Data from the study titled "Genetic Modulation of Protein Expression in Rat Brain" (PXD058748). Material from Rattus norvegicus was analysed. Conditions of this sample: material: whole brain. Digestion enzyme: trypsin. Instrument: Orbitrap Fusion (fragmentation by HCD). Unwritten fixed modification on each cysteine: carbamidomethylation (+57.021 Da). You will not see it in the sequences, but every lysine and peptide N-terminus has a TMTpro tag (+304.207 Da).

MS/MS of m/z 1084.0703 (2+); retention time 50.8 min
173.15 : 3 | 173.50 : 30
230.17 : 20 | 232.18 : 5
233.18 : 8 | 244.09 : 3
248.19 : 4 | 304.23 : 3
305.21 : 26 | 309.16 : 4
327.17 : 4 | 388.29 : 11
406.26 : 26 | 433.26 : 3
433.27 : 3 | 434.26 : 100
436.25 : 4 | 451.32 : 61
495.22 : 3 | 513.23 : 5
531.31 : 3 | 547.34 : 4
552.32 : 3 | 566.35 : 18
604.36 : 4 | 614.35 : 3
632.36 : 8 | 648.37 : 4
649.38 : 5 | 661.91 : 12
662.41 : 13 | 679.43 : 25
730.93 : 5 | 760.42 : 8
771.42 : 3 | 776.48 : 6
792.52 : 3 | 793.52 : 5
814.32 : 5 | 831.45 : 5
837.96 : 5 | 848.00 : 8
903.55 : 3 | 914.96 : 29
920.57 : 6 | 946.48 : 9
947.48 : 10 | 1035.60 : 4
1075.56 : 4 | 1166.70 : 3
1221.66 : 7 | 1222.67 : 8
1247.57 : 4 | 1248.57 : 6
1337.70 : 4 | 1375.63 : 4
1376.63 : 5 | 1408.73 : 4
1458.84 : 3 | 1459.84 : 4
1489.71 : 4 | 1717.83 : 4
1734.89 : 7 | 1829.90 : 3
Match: EPTQADGEDQILDK - near certain
Mods: only the fixed ones | Molecular formula: C80[13C]14H153N19[15N]4O34 | Calculated monoisotopic mass: 2166.1301 Da | Share of listed intensity explained: 61% | Bond coverage: 12 of 13 | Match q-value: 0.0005 | Protein: Erythrocyte membrane protein band 4.1-like 2 (Epb41l2, A0A0G2K162) | Residues: 101-114 | Protein's organism: Rattus norvegicus | Residues whose order the peaks leave open: G7-E8
Annotated peaks: 434.26 [b1]; 451.32 [y1]; 305.21 [cleaved tag]; 406.26 [a1]; 679.43 [y3]; 566.35 [y2]; 947.48 [b6 isotope]; 946.48 [b6]; 632.36 [b3]; 1222.67 [y8 isotope]; 760.42 [b4]; 1221.66 [y8]; 1248.57 [b9 isotope]; 920.57 [y5]; 513.23 [internal-PTQAD]; 831.45 [b5]; 1376.63 [b10 isotope]; 309.16 [internal-PTQ-H2O]; 327.17 [internal-PTQ]; 1247.57 [b9]; 1375.63 [b10]; 604.36 [a3]; 1075.56 [p-NH3++]; 1035.60 [y6]; 903.55 [y5-NH3]; 792.52 [y4]; 531.31 [b2]; 244.09 [internal-DQ]; 614.35 [b3-H2O]